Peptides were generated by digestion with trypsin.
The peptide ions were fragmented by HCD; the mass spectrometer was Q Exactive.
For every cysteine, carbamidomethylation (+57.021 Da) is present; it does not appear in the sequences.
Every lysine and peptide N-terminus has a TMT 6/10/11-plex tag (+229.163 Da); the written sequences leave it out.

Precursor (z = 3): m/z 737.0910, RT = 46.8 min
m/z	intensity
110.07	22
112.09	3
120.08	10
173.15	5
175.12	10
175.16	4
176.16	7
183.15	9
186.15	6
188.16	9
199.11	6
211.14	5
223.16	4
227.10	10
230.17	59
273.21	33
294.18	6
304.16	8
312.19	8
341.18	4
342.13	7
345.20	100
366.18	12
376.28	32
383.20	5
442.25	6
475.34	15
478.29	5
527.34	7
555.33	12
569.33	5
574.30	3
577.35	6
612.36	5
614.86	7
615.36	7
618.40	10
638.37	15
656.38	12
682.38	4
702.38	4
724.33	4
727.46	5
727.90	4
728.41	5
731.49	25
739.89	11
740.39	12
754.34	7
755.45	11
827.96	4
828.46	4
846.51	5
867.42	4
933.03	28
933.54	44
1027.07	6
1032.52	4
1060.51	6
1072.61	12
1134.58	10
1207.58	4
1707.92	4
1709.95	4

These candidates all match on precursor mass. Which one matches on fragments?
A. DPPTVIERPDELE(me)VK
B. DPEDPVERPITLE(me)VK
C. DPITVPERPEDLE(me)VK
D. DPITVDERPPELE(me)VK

Best fit: C

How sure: 0.90
Fragment assignments: 112.09 immonium R-NH3; 183.15 internal-PI-CO; 199.11 internal-PE-CO; 211.14 internal-PI; 227.10 internal-PE; 230.17 cleaved tag; 294.18 internal-PIT-H2O; 312.19 internal-PIT; 342.13 internal-PED; 345.20 b(1); 376.28 y(1); 383.20 internal-PER; 442.25 b(2); 475.34 y(2); 527.34 a(3); 555.33 b(3); 569.33 b(8)++; 614.86 y(8)++; 615.36 y(8)++ isotope; 618.40 y(3); 638.37 b(4)-H2O; 656.38 b(4); 682.38 b(10)++; 724.33 internal-PERPED; 727.46 a(5); 727.90 y(10)++; 728.41 y(10)++ isotope; 731.49 y(4); 739.89 b(11)++; 740.39 b(11)++ isotope; 755.45 b(5); 827.96 y(12)++; 828.46 y(12)++ isotope; 846.51 y(5); 933.03 y(14)++; 933.54 y(14)++ isotope; 1072.61 y(7)